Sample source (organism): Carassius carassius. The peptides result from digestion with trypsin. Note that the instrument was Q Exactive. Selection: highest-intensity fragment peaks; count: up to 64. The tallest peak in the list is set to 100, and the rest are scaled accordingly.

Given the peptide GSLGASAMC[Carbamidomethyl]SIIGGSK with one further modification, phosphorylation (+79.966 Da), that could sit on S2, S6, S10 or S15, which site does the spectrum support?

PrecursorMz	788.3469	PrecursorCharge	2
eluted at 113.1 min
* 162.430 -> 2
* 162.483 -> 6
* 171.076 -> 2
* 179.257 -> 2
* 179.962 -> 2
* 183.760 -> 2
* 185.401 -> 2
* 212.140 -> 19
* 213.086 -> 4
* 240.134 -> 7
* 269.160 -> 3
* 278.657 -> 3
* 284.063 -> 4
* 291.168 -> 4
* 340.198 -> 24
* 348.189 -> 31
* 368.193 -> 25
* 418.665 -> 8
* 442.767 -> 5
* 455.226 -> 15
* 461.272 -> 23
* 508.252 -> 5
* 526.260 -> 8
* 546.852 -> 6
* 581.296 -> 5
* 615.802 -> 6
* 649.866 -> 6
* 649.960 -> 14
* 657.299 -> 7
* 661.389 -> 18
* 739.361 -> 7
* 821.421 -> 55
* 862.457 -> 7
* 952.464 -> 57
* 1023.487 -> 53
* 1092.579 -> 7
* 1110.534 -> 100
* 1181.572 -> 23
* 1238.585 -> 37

S2 accounts for y11+ at 1110.534, y12+ at 1181.572 and y13+ at 1238.585, which S6 cannot do. Modification at S2 explains y8+ at 821.421, y9+ at 952.464 and y11+ at 1110.534; modification at S10 does not. On the basis of y8+ at 821.421, y9+ at 952.464 and y11+ at 1110.534, the site that fits is S2, not S15. The site turns out to be S2: GS[Phospho]LGASAMC[Carbamidomethyl]SIIGGSK.

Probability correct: 0.99
Labelled peaks: 240.134 is b3-H3PO4+, 291.168 is y3+, 348.189 is y4+, 368.193 is b5-H3PO4+, 455.226 is b6-H3PO4+, 461.272 is y5+, 526.260 is b7-H3PO4+, 657.299 is b8-H3PO4+, 661.389 is y7+, 739.361 is precursor-H3PO4++, 821.421 is y8+, 952.464 is y9+, 1023.487 is y10+, 1110.534 is y11+, 1181.572 is y12+, 1238.585 is y13+